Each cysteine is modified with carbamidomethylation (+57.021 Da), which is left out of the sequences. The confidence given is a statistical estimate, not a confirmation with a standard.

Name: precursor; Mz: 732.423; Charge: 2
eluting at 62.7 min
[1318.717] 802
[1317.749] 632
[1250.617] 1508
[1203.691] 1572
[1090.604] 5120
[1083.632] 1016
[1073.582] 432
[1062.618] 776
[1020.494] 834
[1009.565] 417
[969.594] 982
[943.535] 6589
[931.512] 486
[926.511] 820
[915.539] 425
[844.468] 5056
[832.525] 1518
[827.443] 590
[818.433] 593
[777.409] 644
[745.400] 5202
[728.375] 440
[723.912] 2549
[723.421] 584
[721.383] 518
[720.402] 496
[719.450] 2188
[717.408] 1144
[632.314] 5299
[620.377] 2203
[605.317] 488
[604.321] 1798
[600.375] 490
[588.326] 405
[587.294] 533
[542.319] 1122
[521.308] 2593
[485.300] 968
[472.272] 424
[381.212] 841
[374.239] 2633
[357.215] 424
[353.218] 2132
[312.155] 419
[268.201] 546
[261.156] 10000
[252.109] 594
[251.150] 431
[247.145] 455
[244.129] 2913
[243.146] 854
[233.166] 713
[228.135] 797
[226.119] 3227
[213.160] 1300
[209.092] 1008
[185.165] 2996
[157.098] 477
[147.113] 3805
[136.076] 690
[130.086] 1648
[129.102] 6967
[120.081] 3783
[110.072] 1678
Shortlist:
#1 (pyro)-QIGVNHIVVFINK	0.99
Formula: C69H110N18O17
Intensity explained: 85%
Precursor neutral mass: 1462.831 Da
Residues whose order the peaks leave open: Q1-V4
Fragment annotation: 261.156 y2+ | 129.102 y1-H2O+ | 943.535 b9+ | 632.314 b6+ | 745.400 b7+ | 1090.604 b10+ | 844.468 b8+ | 147.113 y1+ | 120.081 immonium F | 185.165 internal-IV-CO | 244.129 y2-NH3+ | 374.239 y3+ | 521.308 y4+ | 723.912 p-NH3++ | 620.377 y5+ | 719.450 y6+ | 353.218 a4+ | 604.321 a6+ | 110.072 immonium H | 130.086 y1-NH3+ | 1203.691 b11+ | 832.525 y7+ | 213.160 internal-IV | 717.408 a7+ | 542.319 y9++ | 1083.632 y9+ | 969.594 y8+ | 485.300 y8++ | 243.146 y2-H2O+ | 381.212 b4+ | 926.511 b9-NH3+ | 228.135 internal-IN | 252.109 internal-NH | 827.443 b8-NH3+ | 723.421 p-H2O++ | 157.098 internal-GV | 247.145 internal-VF | 728.375 b7-NH3+ | 1073.582 b10-NH3+ | 251.150 internal-HI | 915.539 a9+ | 472.272 b9++ | 357.215 y3-NH3+

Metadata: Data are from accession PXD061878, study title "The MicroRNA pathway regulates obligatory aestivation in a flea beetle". The sample is from Psylliodes chrysocephalus. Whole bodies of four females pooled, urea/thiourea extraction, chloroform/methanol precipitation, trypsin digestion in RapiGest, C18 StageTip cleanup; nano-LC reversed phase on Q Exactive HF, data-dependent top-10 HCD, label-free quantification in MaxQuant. Experimental condition: material: whole body, adult females (pool of 4). The proteins had been digested by trypsin. Fragmented using HCD.